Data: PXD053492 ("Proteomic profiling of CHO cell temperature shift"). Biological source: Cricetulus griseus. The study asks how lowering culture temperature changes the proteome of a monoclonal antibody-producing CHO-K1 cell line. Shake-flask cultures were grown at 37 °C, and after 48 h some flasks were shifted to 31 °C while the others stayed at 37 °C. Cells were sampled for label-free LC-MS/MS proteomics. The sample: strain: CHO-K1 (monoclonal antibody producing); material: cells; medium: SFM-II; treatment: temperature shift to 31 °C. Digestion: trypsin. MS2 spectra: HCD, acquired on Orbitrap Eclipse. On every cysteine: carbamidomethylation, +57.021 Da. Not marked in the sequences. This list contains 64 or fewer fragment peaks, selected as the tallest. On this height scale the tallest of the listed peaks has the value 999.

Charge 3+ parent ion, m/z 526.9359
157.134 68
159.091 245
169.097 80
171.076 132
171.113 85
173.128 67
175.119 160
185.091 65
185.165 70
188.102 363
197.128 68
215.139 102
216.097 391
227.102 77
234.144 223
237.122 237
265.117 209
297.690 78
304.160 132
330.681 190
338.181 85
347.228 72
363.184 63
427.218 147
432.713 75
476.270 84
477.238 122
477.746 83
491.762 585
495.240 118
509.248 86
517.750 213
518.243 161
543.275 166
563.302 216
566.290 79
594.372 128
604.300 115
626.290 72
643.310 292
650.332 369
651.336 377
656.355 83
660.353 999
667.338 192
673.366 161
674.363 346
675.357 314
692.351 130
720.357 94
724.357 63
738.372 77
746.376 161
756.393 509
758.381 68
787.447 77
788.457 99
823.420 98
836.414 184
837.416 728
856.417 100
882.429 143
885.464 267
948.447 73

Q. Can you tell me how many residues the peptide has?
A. Length: 14 residues.

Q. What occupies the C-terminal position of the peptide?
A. K = lysine.

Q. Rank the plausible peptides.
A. TKPDSNLYPSIESK, high

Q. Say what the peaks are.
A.
m/z 660.353: y6
m/z 756.393: b7
m/z 234.144: y2
m/z 563.302: y5
m/z 330.681: y6^2
m/z 427.218: int(PSIE)
m/z 823.420: y7
m/z 476.270: y4
m/z 738.372: b7-H2O
m/z 363.184: y3

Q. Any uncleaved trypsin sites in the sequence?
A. No, none.

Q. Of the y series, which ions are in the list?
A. y2, y3, y4, y5, y6 and y7.